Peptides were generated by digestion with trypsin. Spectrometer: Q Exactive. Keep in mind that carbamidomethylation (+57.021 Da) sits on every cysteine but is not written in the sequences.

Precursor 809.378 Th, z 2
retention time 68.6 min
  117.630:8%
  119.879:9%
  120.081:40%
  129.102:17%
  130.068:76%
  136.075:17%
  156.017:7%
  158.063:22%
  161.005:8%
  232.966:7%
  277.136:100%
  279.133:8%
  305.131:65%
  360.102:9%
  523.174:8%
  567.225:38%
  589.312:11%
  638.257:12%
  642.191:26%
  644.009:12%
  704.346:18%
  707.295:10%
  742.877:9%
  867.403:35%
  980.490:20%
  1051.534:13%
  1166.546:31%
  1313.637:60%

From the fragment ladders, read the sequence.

Precursor: m/z 809.378; charge: 2+; neutral mass: 1616.741 Da.

y ions read from the C-terminal end; the starting point is water plus a proton (19.018):
y? 589.312: +570.294 = an unresolved gap
y? 704.346: +115.034 = D
y? 867.403: +163.057 = Y
y? 980.490: +113.087 = L/I
y? 1051.534: +71.044 = A
y? 1166.546: +115.012 = D
Going from the last y ion to the whole peptide (MH+): 451.20 = an unresolved gap

For the b series, read from the N-terminus and start from a proton (1.007):
b1 158.063: +157.056 = M with the terminal +26.02
b2 305.131: +147.068 = F
b4 567.225: +262.094 = a gap consistent with D + F, or M + M
b5 638.257: +71.032 = A

Between the cleavages of b 305.131 and y 1166.546, by the precursor mass: 147.08 = F

Combined: [Delta:H(2)C(2)]-MFFDALYD[gap 570.294]. These steps give only the mass of each gap. Read L as L or I.

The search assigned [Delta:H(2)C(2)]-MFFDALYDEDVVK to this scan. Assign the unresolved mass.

Gap 570.294 -> EDVVK (570.301)
Total: 1616.743 Da calculated, 1616.741 Da from the precursor.

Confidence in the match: fairly high
Fragment matches: 120.081 is immonium F; 129.102 is y1-H2O; 130.068 is a1; 136.075 is immonium Y; 158.063 is b1; 277.136 is a2; 305.131 is b2; 360.102 is internal-DED; 567.225 is b4; 589.312 is y5; 638.257 is b5; 704.346 is y6; 867.403 is y7; 980.490 is y8; 1051.534 is y9; 1166.546 is y10; 1313.637 is y11